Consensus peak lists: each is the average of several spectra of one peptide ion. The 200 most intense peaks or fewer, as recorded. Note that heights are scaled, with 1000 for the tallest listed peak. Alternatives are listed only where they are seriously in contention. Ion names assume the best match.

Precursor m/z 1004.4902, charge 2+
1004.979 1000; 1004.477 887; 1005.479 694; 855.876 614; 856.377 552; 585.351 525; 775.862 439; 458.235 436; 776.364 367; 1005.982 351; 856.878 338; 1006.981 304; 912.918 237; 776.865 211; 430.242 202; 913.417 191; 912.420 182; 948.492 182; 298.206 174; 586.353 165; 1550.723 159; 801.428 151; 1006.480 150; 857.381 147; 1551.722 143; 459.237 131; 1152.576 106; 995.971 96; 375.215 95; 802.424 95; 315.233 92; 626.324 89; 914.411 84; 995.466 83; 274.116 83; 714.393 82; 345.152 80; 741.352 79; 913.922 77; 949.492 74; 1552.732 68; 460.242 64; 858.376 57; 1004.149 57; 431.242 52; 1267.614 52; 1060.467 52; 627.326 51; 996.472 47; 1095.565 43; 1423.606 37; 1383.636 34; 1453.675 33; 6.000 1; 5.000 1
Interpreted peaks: 375.215 y(3) +DLK, 585.351 y(5) +PI, 714.393 y(6) +E, 801.428 y(7) +S, 948.492 y(8) +F, 1095.565 y(9) +F, 1152.576 y(10) +G, 1267.614 y(11) +D, 1453.675 y(13) +AD, 1550.723 y(14) +P, 775.862 y(14)^2+, 855.876 y(15)^2+ +C(cam), 912.420 y(16)^2+ +I, 298.206 b(3) +AII, 458.235 b(4) +C(cam), 626.324 b(6) +PA, 741.352 b(7) +D, 1060.467 b(10) +DGF, 1423.606 b(13) +FSE, 430.242 a(4), 995.466 prec-H2O^2+, 1004.477 prec^2+, 274.116 int(IC(cam)), 431.242 a(4) M+1, 459.237 b(4) M+1, 460.242 b(4) M+2, 586.353 y(5) M+1, 627.326 b(6) M+1, 776.364 y(14)^2+ M+1, 776.865 y(14)^2+ M+2, 802.424 y(7) M+1, 856.377 y(15)^2+ M+1, 856.878 y(15)^2+ M+2, 857.381 y(15)^2+ M+3, 912.918 y(16)^2+ M+1, 913.417 y(16)^2+ M+2, 913.922 y(16)^2+ M+3, 949.492 y(8) M+1, 995.971 prec-H2O^2+ M+1, 996.472 prec-H2O^2+ M+2, 1004.979 prec^2+ M+1, 1005.479 prec^2+ M+2, 1005.982 prec^2+ M+3, 1551.722 y(14) M+1, 1552.732 y(14) M+2
Top hit: AIIC(cam)PADDGFFSEPIDLK
Certainty: confident, 99%
Molecular formula: C91H138N20O29S
Calculated mass: 2006.9659 Da
Matched intensity: 92%
Backbone bonds with an ion: 13 of 17

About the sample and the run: Species of origin: Zea mays. Acquired with CID fragmentation.